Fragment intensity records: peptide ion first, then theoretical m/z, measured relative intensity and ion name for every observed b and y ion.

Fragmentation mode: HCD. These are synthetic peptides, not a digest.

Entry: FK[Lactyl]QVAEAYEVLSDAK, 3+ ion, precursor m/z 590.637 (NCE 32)
147.113(38) (y1)
218.150(43) (y2)
267.150(12) (y5++)
316.684(1) (y6++)
323.682(17) (b5++)
333.177(28) (y3)
348.192(32) (b2)
388.203(9) (b6++)
420.209(59) (y4)
423.721(10) (b7++)
476.250(51) (b3)
505.253(5) (b8++)
533.293(66) (y5)
562.777(3) (y10++)
569.774(7) (b9++)
575.319(40) (b4)
619.309(9) (b10++)
632.361(100) (y6)
646.356(26) (b5)
761.404(37) (y7)
775.398(26) (b6)
776.880(2) (b13++)
846.436(38) (b7)
924.467(35) (y8)
995.504(11) (y9)
1009.499(3) (b8)
1138.542(2) (b9)
1195.584(1) (y11)

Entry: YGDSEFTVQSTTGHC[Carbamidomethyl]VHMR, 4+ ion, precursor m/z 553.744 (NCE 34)
175.119(67) (y1)
221.092(16) (b2)
306.159(33) (y2)
333.153(2) (y8+++)
336.119(26) (b3)
351.662(3) (y5++)
420.192(45) (y6++)
423.151(8) (b4)
443.218(51) (y3)
448.703(43) (y7++)
499.226(54) (y8++)
542.287(33) (y4)
549.750(39) (y9++)
552.194(28) (b5)
554.261(14) (y14+++)
593.266(100) (y10++)
657.296(43) (y11++)
699.262(21) (b6)
702.317(95) (y5)
706.830(30) (y12++)
757.354(12) (y13++)
800.310(16) (b7)
830.888(8) (y14++)
839.376(36) (y6)
896.398(53) (y7)
899.378(8) (b8)
997.445(43) (y8)
1098.493(22) (y9)
1185.525(26) (y10)
1313.584(4) (y11)

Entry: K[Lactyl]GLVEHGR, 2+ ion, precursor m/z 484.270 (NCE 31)
175.119(100) (y1)
232.140(10) (y2)
258.145(38) (b2)
369.199(31) (y3)
371.229(36) (b3)
384.212(18) (y7++)
397.214(6) (b7++)
470.297(4) (b4)
498.242(19) (y4)
597.310(26) (y5)
599.340(2) (b5)
710.394(24) (y6)
736.399(4) (b6)
767.416(68) (y7)

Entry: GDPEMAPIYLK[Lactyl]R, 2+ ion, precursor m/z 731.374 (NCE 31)
173.056(2) (b2)
175.119(19) (y1)
270.108(6) (b3)
375.235(4) (y2)
399.151(7) (b4)
431.263(6) (y6++)
466.782(1) (y7++)
488.319(5) (y3)
530.192(6) (b5)
532.302(1) (y8++)
596.823(1) (y9++)
601.229(23) (b6)
644.318(1) (b11++)
645.350(4) (y10++)
651.382(9) (y4)
698.281(1) (b7)
764.466(8) (y5)
811.365(1) (b8)
861.519(100) (y6)
932.556(35) (y7)
1063.597(17) (y8)
1087.513(1) (b10)
1192.639(5) (y9)
1289.692(1) (y10)

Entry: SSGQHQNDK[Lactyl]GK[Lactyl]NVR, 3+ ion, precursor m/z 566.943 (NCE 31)
175.071(19) (b2)
175.119(23) (y1)
194.619(1) (y3++)
232.093(1) (b3)
274.187(7) (y2)
294.677(4) (y4++)
323.188(4) (y5++)
360.151(1) (b4)
370.160(1) (b7++)
388.230(26) (y3)
427.673(3) (b8++)
480.759(3) (y7++)
497.210(7) (b5)
527.731(2) (b9++)
537.781(1) (y8++)
556.242(1) (b10++)
588.346(17) (y4)
601.810(1) (y9++)
625.269(8) (b6)
645.368(100) (y5)
670.339(11) (y10++)
713.321(1) (b12++)
734.369(1) (y11++)
739.312(5) (b7)
762.879(30) (y12++)
806.395(11) (y13++)
845.484(13) (y6)
854.339(18) (b8)
960.511(5) (y7)
1054.455(1) (b9)
1074.554(5) (y8)
1111.476(3) (b10)
1202.612(5) (y9)
1339.671(1) (y10)

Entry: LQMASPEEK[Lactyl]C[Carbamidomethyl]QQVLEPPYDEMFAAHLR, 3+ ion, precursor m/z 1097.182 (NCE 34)
175.119(25) (y1)
242.150(53) (b2)
288.203(36) (y2)
373.190(8) (b3)
425.262(8) (y3)
496.299(6) (y4)
531.260(6) (b5)
567.336(9) (y5)
675.319(13) (y11++)
714.405(10) (y6)
723.845(89) (y12++)
845.445(9) (y7)
974.488(20) (y8)
1089.515(19) (y9)
1101.016(8) (b18++)
1252.578(12) (y10)
1349.631(26) (y11)
1380.144(8) (y22++)
1446.683(100) (y12)
1575.726(15) (y13)
1688.810(13) (y14)

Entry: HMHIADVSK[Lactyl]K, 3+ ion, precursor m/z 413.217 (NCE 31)
147.113(35) (y1)
203.586(21) (b3++)
260.128(32) (b4++)
267.168(2) (y4++)
269.107(30) (b2)
295.647(9) (b5++)
347.229(29) (y2)
353.160(35) (b6++)
360.200(4) (y6++)
406.166(100) (b3)
434.261(34) (y3)
519.250(17) (b4)
533.329(25) (y4)
546.269(10) (b9++)
550.792(3) (y9++)
648.356(52) (y5)
705.314(5) (b6)
719.393(35) (y6)
832.477(2) (y7)
891.414(3) (b8)

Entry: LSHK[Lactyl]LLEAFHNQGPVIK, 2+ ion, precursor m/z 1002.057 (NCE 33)
147.113(16) (y1)
260.197(11) (y2)
338.182(100) (b3)
456.318(21) (y4)
513.340(24) (y5)
520.288(9) (y9++)
538.298(96) (b4)
641.398(13) (y6)
651.382(57) (b5)
755.441(36) (y7)
764.466(23) (b6)
774.402(11) (b13++)
872.462(22) (b15++)
892.500(39) (y8)
893.509(41) (b7)
901.999(25) (y15++)
945.515(13) (y16++)
964.546(30) (b8)
1039.568(28) (y9)
1110.605(38) (y10)
1111.615(39) (b9)
1239.648(54) (y11)
1352.732(54) (y12)
1362.716(12) (b11)
1465.816(57) (y13)
1665.932(14) (y14)

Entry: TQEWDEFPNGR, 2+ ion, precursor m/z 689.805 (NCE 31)
175.119(74) (y1)
230.114(100) (b2)
232.140(20) (y2)
346.183(5) (y3)
359.156(40) (b3)
443.236(67) (y4)
545.235(5) (b4)
590.305(58) (y5)
660.262(2) (b5)
719.347(50) (y6)
789.305(5) (b6)
834.374(63) (y7)
936.373(1) (b7)
1020.453(81) (y8)
1033.426(1) (b8)
1149.496(96) (y9)

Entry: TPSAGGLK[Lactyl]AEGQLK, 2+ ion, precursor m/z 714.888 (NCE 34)
147.113(100) (y1)
199.108(11) (b2)
260.197(23) (y2)
286.140(11) (b3)
357.177(19) (b4)
414.198(19) (b5)
471.220(25) (b6)
574.320(26) (y5)
584.304(37) (b7)
645.357(10) (y6)

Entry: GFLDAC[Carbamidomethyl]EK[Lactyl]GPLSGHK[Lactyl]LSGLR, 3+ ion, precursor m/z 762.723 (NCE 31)
175.119(69) (y1)
205.097(100) (b2)
288.203(11) (y2)
318.181(4) (b3)
432.257(63) (y4)
433.208(40) (b4)
504.245(10) (b5)
525.732(3) (b9++)
545.341(23) (y5)
570.330(25) (y10++)
618.857(20) (y11++)
630.800(11) (b11++)
647.367(58) (y12++)
664.276(2) (b6)
747.425(88) (y13++)
811.947(22) (y14++)
882.516(27) (y7)
939.537(19) (y8)
999.983(32) (b18++)
1026.569(18) (y9)
1139.653(11) (y10)
1236.706(27) (y11)
1293.727(32) (y12)
1493.844(29) (y13)
1622.886(8) (y14)

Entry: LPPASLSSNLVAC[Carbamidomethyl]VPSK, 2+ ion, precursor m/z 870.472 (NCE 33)
147.113(18) (y1)
211.144(30) (b2)
234.145(13) (y2)
308.197(4) (b3)
331.198(100) (y3)
379.234(6) (b4)
430.266(8) (y4)
466.266(8) (b5)
579.350(3) (b6)
590.297(8) (y5)
661.334(21) (y6)
760.402(9) (y7)
765.403(8) (y15++)
813.930(69) (y16++)
867.457(14) (b9)
873.486(6) (y8)
980.541(5) (b10)
1074.561(10) (y10)
1079.609(3) (b11)
1161.593(18) (y11)
1274.677(6) (y12)
1361.709(11) (y13)
1432.746(5) (y14)
1529.799(44) (y15)